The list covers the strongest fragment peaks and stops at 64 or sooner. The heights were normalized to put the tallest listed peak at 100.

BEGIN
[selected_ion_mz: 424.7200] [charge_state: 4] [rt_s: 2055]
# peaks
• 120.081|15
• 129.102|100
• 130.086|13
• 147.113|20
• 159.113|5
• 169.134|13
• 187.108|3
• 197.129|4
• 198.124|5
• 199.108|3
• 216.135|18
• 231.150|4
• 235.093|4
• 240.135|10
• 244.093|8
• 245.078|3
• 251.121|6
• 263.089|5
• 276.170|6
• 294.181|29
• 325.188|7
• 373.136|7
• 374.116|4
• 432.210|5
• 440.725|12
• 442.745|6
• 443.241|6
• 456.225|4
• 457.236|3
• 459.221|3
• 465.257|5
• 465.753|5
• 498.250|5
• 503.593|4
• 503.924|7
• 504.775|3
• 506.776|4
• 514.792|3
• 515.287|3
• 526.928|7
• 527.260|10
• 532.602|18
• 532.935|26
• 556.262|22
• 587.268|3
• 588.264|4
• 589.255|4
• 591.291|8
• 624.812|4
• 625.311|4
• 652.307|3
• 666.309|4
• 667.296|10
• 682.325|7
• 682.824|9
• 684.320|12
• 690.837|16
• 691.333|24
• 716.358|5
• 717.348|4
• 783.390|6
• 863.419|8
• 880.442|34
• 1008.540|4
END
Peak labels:
147.113 y1 +K
294.181 y2 +F
556.262 y4 +MM
684.320 y5 +Q
783.390 y6 +V
880.442 y7 +P
440.725 y7^2
1008.540 y8 +K
504.775 y8^2
691.333 y11^2 +N[Deamidated]EE
503.924 y12^3 +K
532.935 y13^3 +S
187.108 b2 +VS
457.236 b8^2
506.776 b9^2 +V
129.102 y1-H2O
130.086 y1-NH3
276.170 y2-H2O
667.296 y5-NH3
863.419 y7-NH3
432.210 y7-NH3^2
624.812 y10-H2O^2
625.311 y10-NH3^2
682.325 y11-H2O^2
682.824 y11-NH3^2
498.250 b9-NH3^2
159.113 a2
169.134 internal PV-CO
197.129 internal PV
198.124 internal SK-H2O
216.135 internal SK
235.093 internal MM-CO
245.078 internal N[Deamidated]E
263.089 internal MM
325.188 internal PVQ
456.225 internal PVQM
587.268 internal PVQMM
120.081 immonium F
Call: VSKN[Deamidated]EEKPVQMMFK
Certainty: 60%
Could also be: VSKNEEKPVQMMFK at M+1 - 30%
A deamidated peptide is hard to tell from a heavier isotope of the unmodified one.
Measured neutral mass: 1694.851 Da

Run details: Derived from Homo sapiens. The digesting enzyme was trypsin. The fragmentation method was HCD.